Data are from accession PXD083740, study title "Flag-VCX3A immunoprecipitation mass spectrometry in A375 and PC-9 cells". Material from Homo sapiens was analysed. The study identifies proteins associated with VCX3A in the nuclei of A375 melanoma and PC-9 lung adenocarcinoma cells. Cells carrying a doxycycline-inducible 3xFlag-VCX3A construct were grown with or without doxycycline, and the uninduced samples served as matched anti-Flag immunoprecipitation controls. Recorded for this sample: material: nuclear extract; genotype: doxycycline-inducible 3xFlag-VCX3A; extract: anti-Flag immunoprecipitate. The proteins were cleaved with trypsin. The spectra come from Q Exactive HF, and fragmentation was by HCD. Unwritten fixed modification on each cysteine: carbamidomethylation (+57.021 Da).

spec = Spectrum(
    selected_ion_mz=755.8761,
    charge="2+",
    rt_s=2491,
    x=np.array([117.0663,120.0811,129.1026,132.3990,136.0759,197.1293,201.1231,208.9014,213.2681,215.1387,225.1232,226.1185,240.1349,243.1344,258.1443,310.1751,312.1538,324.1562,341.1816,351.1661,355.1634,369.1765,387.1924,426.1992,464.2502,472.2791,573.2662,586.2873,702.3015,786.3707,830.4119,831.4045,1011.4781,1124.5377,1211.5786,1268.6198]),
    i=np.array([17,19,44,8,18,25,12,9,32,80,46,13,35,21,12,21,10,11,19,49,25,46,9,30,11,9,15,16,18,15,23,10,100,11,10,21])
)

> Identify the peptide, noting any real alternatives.
ELGSLPQEAFEKY, secure

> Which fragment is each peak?
310.1751 y(2), 586.2873 y(4), 786.3707 y(6), 1011.4781 y(8), 1211.5786 y(10), 1268.6198 y(11), 243.1344 b(2), 387.1924 b(4), 225.1232 b(2)-18, 369.1765 b(4)-18, 215.1387 a(2), 201.1231 SL internal, 226.1185 PQ internal, 240.1349 EK-18 internal, 258.1443 EK internal, 355.1634 PQE internal, 426.1992 PQEA internal, 573.2662 PQEAF internal, 120.0811 imm(F), 136.0759 imm(Y)

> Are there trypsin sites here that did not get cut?
Yes, 1; the enzyme did not cut after K12.

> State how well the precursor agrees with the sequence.
Expected m/z 755.8748; deviation +1.7 ppm.

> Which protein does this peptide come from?
Structural maintenance of chromosomes protein 3 (SMC3, Q9UQE7), residues 945 to 957.

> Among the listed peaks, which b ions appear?
b2 and b4.